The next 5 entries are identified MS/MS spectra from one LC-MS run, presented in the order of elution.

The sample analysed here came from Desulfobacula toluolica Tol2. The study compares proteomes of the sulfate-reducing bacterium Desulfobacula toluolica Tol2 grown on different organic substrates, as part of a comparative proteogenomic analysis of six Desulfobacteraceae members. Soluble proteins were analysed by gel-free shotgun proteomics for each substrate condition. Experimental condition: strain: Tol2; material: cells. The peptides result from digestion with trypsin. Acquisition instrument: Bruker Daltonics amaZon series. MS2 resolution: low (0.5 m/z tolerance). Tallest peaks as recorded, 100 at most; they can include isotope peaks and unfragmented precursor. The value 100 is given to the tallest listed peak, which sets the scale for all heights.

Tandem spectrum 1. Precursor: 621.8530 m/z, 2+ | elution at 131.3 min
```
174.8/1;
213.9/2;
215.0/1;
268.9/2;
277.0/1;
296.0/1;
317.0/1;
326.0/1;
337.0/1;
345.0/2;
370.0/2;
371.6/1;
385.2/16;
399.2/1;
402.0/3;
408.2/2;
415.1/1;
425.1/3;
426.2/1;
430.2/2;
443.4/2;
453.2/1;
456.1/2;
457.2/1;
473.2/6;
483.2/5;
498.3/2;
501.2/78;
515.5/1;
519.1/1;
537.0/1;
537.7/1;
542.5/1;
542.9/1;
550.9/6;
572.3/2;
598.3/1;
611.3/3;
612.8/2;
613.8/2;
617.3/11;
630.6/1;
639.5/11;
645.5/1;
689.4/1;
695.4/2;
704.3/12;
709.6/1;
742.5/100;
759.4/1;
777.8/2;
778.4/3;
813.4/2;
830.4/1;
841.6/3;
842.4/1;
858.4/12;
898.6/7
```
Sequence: AAAMGVPFLPIR
Estimated confidence: confident
Alternative assignments: nothing close
Protein: AtoD: acyl CoA:acetate/3-ketoacid CoA transferase, alpha subunit (atoD, K0NMI6)
Explained peaks: b4 = 345.0, y3 = 385.2, b5 = 402.0, a6 = 473.2, b6-18 = 483.2, b6 = 501.2, y10^2 = 550.9, y6 = 742.5, y7 = 841.6, b9 = 858.4, y8 = 898.6

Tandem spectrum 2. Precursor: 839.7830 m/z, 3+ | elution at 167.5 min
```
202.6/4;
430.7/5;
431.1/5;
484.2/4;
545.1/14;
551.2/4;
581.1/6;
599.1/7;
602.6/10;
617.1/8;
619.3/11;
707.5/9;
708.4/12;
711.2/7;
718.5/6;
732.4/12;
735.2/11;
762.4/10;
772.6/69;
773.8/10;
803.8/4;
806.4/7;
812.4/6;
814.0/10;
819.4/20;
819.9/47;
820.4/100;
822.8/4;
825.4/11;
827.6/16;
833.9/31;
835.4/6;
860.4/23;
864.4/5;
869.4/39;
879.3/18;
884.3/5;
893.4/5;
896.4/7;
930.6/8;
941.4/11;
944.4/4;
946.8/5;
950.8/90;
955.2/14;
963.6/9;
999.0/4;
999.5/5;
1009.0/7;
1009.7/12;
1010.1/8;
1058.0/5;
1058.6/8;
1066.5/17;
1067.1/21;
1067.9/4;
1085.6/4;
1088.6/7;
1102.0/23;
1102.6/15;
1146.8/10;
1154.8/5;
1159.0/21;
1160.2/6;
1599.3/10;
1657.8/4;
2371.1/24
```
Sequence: TTLADDYVPKPIDLDKLMEIVK
Estimated confidence: confident
Alternative assignments: nothing close
Protein: Two component system response regulator (TOL2_C25690, K0NL74)
Explained peaks: y7^2 = 430.7, b5-18 = 484.2, y9^2 = 545.1, b6-18 = 599.1, y10^2 = 602.6, b6 = 617.1, y5 = 619.3, y12^2 = 707.5, y18^3 = 711.2, y6 = 732.4, y13-18^2 = 762.4, y20^3 = 772.6, y14^2 = 819.9, p-18^3 = 833.9, y7 = 860.4, y15^2 = 869.4, b8 = 879.3, b16-18^2 = 884.3, b16^2 = 893.4, b17-17^2 or b17-18^2 = 941.4, y16^2 = 950.8, y17-18^2 = 999.5, y17^2 = 1009.0, y18^2 = 1066.5, y9 = 1088.6, y19^2 = 1102.0, b15 = 1657.8, b21 = 2371.1

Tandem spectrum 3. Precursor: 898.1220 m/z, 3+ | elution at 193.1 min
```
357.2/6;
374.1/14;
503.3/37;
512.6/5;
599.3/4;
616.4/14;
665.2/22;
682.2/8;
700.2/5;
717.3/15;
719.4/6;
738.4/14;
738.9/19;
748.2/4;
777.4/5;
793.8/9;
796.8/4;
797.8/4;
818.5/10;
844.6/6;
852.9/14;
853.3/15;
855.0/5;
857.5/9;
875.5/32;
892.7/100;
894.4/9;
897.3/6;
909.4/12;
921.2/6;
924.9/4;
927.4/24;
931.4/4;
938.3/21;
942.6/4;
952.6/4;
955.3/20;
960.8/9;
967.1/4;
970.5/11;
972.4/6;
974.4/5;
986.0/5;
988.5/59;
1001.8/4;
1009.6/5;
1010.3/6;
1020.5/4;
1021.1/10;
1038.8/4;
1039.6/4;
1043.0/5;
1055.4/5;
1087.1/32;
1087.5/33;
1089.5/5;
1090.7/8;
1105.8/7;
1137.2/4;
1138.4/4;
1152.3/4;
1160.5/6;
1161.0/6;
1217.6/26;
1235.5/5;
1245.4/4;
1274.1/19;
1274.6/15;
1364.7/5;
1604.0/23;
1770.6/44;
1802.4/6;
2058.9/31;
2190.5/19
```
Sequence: FLEGGELEITGAFPSGVIGTTLENLK
Estimated confidence: confident
Alternative assignments: nothing close
Protein: Rubrerythrin (rbr, K0NBY8)
Explained peaks: y3-17 = 357.2, y3 = 374.1, y4 = 503.3, y5-17 = 599.3, y5 = 616.4, y13^2 = 665.2, y6 = 717.3, y14^2 = 738.9, y7 = 818.5, y17^2 or b17^2 = 852.9, y8-18 or b8-18 = 857.5, y8 or b8 = 875.5, b18^2 or y18^2 = 909.4, b19^2 = 938.3, b9-18 or y9-18 = 970.5, y19^2 = 974.4, y9 or b9 = 988.5, y10 = 1087.5, b10 = 1089.5, y23^2 = 1152.3, b12 = 1217.6, b25^2 = 1274.1, b13 = 1364.7, y16 = 1604.0

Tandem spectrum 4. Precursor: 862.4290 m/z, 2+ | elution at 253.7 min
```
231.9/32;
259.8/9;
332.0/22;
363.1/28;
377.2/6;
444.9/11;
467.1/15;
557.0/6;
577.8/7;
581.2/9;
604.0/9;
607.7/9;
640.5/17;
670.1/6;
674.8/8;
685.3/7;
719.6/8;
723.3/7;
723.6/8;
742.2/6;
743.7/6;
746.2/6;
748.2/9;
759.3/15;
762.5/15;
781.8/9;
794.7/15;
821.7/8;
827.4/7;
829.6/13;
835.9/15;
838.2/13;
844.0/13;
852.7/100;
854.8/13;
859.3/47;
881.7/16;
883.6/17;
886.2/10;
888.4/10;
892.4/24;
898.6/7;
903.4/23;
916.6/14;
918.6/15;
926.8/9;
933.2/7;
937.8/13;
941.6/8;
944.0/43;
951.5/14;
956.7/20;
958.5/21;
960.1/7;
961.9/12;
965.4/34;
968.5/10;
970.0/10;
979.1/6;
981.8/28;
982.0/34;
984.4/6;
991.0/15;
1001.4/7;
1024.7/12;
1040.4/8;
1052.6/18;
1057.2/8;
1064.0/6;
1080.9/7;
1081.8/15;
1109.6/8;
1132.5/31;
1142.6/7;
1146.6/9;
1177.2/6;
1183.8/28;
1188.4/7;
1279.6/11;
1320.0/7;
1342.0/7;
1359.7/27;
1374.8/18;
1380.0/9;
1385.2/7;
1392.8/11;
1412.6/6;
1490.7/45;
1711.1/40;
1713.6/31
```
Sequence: EAMEAAGVELMFLNAK
Estimated confidence: fairly confident
Alternative assignments: nothing close
Protein: Pal: predicted phenylalanine ammonia-lyase (pal, K0N7R8)
Explained peaks: b3 or y3 = 332.0, y6 = 723.3, b8-17 = 742.2, b8 = 759.3, y14^2 = 762.5, b9 = 888.4, y8 = 965.4, b10-17 = 984.4, b10 = 1001.4, b11 = 1132.5, b12 = 1279.6, y13 = 1392.8

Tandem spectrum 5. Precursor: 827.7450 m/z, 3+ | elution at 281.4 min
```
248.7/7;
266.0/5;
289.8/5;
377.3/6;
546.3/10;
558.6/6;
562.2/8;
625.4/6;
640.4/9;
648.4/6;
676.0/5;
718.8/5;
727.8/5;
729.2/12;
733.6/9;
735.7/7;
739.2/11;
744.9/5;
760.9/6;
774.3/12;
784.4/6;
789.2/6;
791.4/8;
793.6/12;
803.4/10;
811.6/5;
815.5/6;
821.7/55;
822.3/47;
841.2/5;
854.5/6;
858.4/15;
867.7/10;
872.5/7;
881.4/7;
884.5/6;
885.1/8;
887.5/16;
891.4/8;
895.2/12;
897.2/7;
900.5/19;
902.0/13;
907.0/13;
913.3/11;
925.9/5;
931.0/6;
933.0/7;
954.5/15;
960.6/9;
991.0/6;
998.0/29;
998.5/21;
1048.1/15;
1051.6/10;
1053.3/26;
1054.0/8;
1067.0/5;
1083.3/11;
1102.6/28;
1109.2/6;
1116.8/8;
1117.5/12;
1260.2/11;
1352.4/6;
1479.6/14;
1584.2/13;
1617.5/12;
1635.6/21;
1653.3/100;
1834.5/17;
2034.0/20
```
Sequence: (pyro)-QHQANADFELLDKEVNTVIWK
Estimated confidence: confident
Alternative assignments: nothing close
Protein: 6-oxocyclohex-1-ene-1-carbonyl-CoA hydratase (oah, K0NCL4)
Explained peaks: b3 = 377.3, b5 = 562.2, y12^2 = 729.2, y19-18^3 or b13-17^2 = 739.2, p-18^3 = 821.7, y14-18^2 = 858.4, y14^2 = 867.7, b8 = 895.2, y18^2 = 1053.3, y9 = 1116.8, y19^2 = 1117.5, y17 = 2034.0